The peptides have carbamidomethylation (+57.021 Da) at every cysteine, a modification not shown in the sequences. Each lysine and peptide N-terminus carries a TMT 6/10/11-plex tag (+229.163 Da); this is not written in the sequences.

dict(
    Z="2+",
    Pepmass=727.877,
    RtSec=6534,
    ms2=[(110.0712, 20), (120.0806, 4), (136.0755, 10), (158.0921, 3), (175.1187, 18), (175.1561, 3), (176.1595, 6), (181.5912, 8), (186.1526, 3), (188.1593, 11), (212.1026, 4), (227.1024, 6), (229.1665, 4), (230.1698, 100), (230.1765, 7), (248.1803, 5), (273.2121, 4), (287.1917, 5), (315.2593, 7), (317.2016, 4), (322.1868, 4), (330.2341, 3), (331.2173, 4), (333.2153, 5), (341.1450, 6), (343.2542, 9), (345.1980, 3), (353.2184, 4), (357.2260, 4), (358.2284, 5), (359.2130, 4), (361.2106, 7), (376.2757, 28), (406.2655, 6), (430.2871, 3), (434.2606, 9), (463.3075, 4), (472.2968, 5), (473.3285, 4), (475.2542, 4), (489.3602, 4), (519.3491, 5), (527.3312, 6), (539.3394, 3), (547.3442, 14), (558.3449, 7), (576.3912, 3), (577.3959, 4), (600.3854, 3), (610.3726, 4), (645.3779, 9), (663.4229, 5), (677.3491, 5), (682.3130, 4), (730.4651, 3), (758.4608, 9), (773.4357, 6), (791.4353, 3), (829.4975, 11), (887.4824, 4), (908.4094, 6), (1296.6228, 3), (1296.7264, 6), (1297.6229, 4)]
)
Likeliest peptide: GFLPENYTER (high)
Molecular formula: C63[13C]4H100N15[15N]O20
Theoretical neutral mass: 1453.7404 Da
Cleavages seen: 6 of 9
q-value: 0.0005
Neutral mass: 1453.739 Da
Fragment ions: 175.1187 y1+ +R, 682.3130 y5+, 908.4094 y7+ +PE, 287.1917 b1+ +G, 434.2606 b2+ +F, 547.3442 b3+ +L, 773.4357 b5+ +PE, 887.4824 b6+ +N, 158.0921 y1-NH3+, 406.2655 a2+, 519.3491 a3+, 120.0806 immonium F, 136.0755 immonium Y, 230.1698 intact tag

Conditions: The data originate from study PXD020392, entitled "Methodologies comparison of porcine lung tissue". Species: Sus scrofa domesticus. The sample: material: lung tissue; tmt mix: control and hydrogen sulfide inhalation lung samples; fraction: fraction 4. Digestion of the proteins employed trypsin. MS/MS on Orbitrap Fusion Lumos, fragmentation by HCD.